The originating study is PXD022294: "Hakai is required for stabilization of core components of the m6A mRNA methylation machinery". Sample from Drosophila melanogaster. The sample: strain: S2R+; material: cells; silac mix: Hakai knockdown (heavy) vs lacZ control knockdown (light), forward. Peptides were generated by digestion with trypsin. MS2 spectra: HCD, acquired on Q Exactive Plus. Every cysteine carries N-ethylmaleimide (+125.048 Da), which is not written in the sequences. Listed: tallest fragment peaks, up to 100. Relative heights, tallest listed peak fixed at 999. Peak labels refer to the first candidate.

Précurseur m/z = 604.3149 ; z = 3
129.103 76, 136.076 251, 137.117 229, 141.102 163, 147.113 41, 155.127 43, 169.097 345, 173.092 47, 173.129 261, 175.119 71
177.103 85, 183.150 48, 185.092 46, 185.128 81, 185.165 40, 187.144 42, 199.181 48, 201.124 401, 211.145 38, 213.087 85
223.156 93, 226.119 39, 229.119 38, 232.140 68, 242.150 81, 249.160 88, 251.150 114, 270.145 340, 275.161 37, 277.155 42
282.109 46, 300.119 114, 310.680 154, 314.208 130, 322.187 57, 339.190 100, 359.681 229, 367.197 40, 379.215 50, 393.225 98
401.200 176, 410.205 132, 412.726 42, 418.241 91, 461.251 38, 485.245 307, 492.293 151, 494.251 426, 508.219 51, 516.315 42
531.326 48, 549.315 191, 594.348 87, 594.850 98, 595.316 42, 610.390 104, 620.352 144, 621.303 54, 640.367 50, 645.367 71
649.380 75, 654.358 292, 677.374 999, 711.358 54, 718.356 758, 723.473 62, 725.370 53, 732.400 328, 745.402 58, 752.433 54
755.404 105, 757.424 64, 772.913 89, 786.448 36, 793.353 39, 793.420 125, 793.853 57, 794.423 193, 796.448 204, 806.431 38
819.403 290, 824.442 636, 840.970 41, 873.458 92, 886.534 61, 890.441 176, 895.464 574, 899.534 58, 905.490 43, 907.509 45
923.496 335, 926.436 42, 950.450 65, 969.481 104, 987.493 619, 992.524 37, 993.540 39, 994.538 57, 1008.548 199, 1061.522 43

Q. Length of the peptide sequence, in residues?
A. A total of 18 residues.

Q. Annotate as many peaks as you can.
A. y(1) = 175.119, y(2) = 232.140, y(4) = 508.219, y(5) = 621.303, y(6) = 718.356, y(6)^2+ = 359.681, y(7) = 819.403, y(7)^2+ = 410.205, y(8) = 890.441, y(9) = 987.493, y(9)^2+ = 494.251, b(2) = 251.150, b(3) = 322.187, b(4) = 393.225, b(5) = 492.293, b(6) = 549.315, b(6)^2+ = 275.161, b(7) = 620.352, b(7)^2+ = 310.680, b(8) = 677.374, b(8)^2+ = 339.190, b(9) = 824.442, b(9)^2+ = 412.726, b(10)^2+ = 461.251, b(11) = 992.524, y(6)-CH4SO = 654.358, y(7)-CH4SO = 755.404, y(7)-H2O^2+ = 401.200, y(9)-CH4SO = 923.496, y(9)-H2O = 969.481, y(9)-H2O^2+ = 485.245, b(9)-H2O = 806.431, a(2) = 223.156, a(8) = 649.380, a(9) = 796.448, int(PA-CO) = 141.102, int(PA) = 169.097, int(AT) = 173.092, int(PI-CO) = 183.150, int(IA) = 185.128, int(PI) = 211.145, int(AAV) = 242.150, int(PAT) = 270.145, int(PATP) = 367.197

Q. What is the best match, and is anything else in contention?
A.
  HIAAVGAGFPATPIM(+15.99)EGR 0.99

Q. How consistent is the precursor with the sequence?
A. Theoretical m/z = 604.3138, thus error = +1.8 ppm.